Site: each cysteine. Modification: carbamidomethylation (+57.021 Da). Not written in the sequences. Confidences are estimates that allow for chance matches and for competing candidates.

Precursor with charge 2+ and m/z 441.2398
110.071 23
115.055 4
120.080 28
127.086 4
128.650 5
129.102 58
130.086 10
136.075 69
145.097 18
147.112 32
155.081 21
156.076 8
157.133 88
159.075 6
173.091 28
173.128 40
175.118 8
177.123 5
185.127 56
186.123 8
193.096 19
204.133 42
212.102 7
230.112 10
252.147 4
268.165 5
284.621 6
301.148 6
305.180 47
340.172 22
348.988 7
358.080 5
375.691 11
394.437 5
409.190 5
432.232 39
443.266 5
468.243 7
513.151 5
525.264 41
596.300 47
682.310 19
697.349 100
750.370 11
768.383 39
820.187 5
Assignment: IATAGYTGK [confident, 99%]
Mods: none; Theoretical neutral mass: 880.4654 Da; Precursor mass error: -0.4 ppm; Backbone bonds with an ion: 8 of 8; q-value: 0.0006; Cleavage: one end was not made by the enzyme
Ions assigned:
110.071 23 none
115.055 4 none
120.080 28 none
127.086 4 none
128.650 5 none
129.102 58 y1-H2O
130.086 10 y1-NH3
136.075 69 immonium Y
145.097 18 int(AT-CO)
147.112 32 y1
155.081 21 int(AT-H2O)
156.076 8 none
157.133 88 a2
159.075 6 int(TG)
173.091 28 int(AT)
173.128 40 none
175.118 8 none
177.123 5 none
185.127 56 b2
186.123 8 y2-H2O
193.096 19 none
204.133 42 y2
212.102 7 int(TAG-H2O)
230.112 10 int(TAG)
252.147 4 none
268.165 5 b3-H2O
284.621 6 none
301.148 6 int(ATAG)
305.180 47 y3
340.172 22 y7-H2O++
348.988 7 none
358.080 5 none
375.691 11 y8-H2O++
394.437 5 none
409.190 5 none
432.232 39 precursor-H2O++
443.266 5 none
468.243 7 y4
513.151 5 none
525.264 41 y5
596.300 47 y6
682.310 19 none
697.349 100 y7
750.370 11 y8-H2O
768.383 39 y8
820.187 5 none

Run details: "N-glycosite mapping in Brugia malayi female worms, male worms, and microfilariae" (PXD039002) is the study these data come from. Sample organism: Brugia malayi. Sample details: material: whole worms; time: adult female; treatment: PNGase F deglycosylation in 18O water; extract: total tryptic peptides (no enrichment). The protease here was trypsin. Setup: Q Exactive, HCD.